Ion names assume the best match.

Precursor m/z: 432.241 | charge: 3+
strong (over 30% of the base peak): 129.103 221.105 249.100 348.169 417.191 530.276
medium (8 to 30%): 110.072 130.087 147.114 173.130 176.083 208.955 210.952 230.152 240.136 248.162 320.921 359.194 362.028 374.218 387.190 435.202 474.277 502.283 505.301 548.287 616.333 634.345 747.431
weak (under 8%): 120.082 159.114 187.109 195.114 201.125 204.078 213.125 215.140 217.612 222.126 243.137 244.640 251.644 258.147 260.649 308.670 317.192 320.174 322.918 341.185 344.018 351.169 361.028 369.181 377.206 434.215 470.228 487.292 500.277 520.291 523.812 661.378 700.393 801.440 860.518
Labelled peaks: 110.072: imm H, 129.103: y1-H2O, 130.087: y1-NH3, 147.114: y1, 159.114: int VS-CO, 173.130: int SI-CO, 187.109: int VS, 201.125: int SI, 215.140: int IE-CO, 221.105: a2, 230.152: y2-H2O, 240.136: int EK-H2O, 243.137: int IE, 244.640: y4-NH3++, 248.162: y2, 249.100: b2, 258.147: int EK, 308.670: y5-H2O++, 320.174: a3, 348.169: b3, 359.194: y3-H2O, 369.181: int EKE-H2O, 374.218: y6++, 377.206: y3, 387.190: int EKE, 417.191: b4-H2O, 435.202: b4, 474.277: y8++, 487.292: y4-H2O, 500.277: int IEKE, 505.301: y4, 520.291: a5, 523.812: y9++, 530.276: b5-H2O, 548.287: b5, 616.333: y5-H2O, 634.345: y5, 661.378: b6, 747.431: y6, 860.518: y7
Sequence: (-17.03)-QHVSIIEKETK - firm, 99%
Formula: C57H95N15O19
Monoisotopic mass: 1293.6929 Da
Matched intensity: 80%
Bond coverage: 9 of 10
Source protein: Lanosterol 14-alpha demethylase (CYP51A1, Q16850)
Measured neutral mass: 1293.701 Da
Order not shown by the fragments: Q1-H2

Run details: The analysed material came from Homo sapiens. Cleaved with trypsin. Spectra were acquired by HCD fragmentation.